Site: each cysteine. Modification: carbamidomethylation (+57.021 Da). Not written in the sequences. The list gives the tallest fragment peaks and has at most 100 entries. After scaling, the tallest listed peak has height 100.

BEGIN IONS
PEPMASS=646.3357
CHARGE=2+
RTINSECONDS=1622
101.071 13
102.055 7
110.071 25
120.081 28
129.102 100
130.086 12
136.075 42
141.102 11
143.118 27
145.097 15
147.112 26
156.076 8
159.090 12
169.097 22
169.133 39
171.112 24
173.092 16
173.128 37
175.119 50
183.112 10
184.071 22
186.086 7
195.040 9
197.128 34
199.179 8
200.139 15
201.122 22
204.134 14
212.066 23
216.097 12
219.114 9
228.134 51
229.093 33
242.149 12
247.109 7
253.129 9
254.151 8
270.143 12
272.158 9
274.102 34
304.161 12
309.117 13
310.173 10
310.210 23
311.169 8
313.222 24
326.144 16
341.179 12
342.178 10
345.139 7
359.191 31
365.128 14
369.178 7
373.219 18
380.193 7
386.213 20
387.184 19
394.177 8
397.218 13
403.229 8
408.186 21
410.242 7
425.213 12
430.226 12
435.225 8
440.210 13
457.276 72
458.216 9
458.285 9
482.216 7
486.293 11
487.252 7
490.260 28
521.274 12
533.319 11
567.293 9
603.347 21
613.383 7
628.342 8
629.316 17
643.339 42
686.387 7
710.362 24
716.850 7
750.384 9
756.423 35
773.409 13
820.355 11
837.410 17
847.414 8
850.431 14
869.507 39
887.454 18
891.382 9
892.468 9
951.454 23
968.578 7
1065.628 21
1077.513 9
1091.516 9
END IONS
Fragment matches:
y1 175.12
y2 304.16
y3 403.23
y4 490.26
y5 603.35
y6 750.38
y7 837.41
y8 951.45
b2 171.11
b3 228.13
y7-CH4SO 773.41
y8-CH4SO 887.45
a2 143.12
a3 200.14
immonium E 102.06
Peptide: LGGLNSM[Oxidation]LSVER
Reliability: 99%
PTMs: oxidation on M7
Matched intensity: 18%
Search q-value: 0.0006
Measured neutral mass: 1290.657 Da
Residues whose order the peaks leave open: L1-G2

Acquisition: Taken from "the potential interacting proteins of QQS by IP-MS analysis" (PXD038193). The analysed material came from Arabidopsis thaliana. The sample: material: anthers; time: flower stage 12-15; genotype: QQS overexpression (35S:QQS-Flag); extract: anti-FLAG immunoprecipitation. Digestion was done with trypsin. The mass spectrometer used was LTQ, with HCD as the fragmentation method.